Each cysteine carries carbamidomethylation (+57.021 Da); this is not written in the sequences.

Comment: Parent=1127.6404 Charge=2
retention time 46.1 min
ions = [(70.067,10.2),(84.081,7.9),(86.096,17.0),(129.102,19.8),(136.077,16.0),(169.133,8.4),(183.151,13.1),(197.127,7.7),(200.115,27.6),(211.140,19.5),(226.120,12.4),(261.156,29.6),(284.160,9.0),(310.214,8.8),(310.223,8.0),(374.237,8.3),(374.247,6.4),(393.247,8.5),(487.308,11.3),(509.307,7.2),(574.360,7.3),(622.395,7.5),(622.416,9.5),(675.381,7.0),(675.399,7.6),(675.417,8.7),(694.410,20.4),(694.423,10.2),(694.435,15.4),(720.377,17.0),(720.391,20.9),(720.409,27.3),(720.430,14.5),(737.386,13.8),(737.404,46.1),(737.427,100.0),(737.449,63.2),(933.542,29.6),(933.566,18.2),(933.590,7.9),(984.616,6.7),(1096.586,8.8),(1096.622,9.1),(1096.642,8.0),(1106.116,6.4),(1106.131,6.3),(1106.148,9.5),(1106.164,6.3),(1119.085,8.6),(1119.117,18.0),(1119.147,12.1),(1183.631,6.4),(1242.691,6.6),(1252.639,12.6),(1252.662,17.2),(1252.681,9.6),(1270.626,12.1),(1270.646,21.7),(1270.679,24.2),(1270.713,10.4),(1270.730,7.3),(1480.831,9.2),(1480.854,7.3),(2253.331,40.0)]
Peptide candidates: {"(carb)-RPVIIDPVYSSPLVTSLINK": "65%"}
Fragment ions: immonium P (70.067) | immonium K-NH3 (84.081) | immonium L/I (86.096) | y1-H2O+ (129.102) | immonium Y (136.077) | b1+ (200.115) | y2+ (261.156) | internal PVI (310.214) | y3+ (374.237) | y5+ (574.360) | b5+ (622.395) | y6+ (675.399) | b6-NH3+ (720.409) | b6+ (737.427) | b8+ (933.542) | y9+ (984.616) | b9+ (1096.622) | precursor-NH3++ (1119.117) | b10+ (1183.631) | a11+ (1242.691) | b11-H2O+ (1252.662) | b11+ (1270.679) | b13+ (1480.831)

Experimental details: This one is from Streptomyces globisporus. Proteins were subjected to digestion with trypsin. Spectra from TripleTOF 5600.